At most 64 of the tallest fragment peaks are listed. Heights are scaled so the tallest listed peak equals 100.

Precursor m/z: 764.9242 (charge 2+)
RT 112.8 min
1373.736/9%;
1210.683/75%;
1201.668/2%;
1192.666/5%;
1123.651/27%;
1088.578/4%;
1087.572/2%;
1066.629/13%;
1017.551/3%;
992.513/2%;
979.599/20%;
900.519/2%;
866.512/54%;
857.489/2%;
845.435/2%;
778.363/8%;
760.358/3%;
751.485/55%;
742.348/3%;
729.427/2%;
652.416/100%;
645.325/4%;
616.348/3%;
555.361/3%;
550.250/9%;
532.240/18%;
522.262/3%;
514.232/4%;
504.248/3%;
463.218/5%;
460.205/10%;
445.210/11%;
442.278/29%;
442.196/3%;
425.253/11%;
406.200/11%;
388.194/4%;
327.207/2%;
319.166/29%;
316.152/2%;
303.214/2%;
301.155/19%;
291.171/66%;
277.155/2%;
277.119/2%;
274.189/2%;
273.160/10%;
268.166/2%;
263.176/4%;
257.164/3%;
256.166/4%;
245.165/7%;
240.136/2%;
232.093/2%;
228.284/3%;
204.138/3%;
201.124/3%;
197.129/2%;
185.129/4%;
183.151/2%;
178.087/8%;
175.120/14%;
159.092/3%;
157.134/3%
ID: [+42.0106]-IYSGSIDVPIPAVR [likely]
Precursor neutral mass: 1527.834 Da
Annotated peaks:
ion	m/z
y6	652.416
y12	1210.683
a2	291.171
y7	751.485
y8	866.512
y4	442.278
b2	319.166
y11	1123.651
y9	979.599
b2-H2O	301.155
b5-H2O	532.240
y1	175.120
y10	1066.629
b3	406.200
y4-NH3	425.253
b4-H2O	445.210
b5	550.250
y13	1373.736
b7	778.363
b4	463.218
y12-H2O	1192.666
b6-H2O	645.325
b7-H2O	760.358
int SI	201.124
a5	522.262
y2-NH3	257.164
y5	555.361
int SGS	232.093
b10	1087.572
int SID	316.152
int PAV	268.166
y2	274.189
int VP	197.129

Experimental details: The sample is from Bombyx mori. Recorded for this sample: material: whole animal; time: pupa, day 3 post-pupation; stage: pupa. Protease for the digest: trypsin. Setup: Orbitrap Exploris 480, HCD.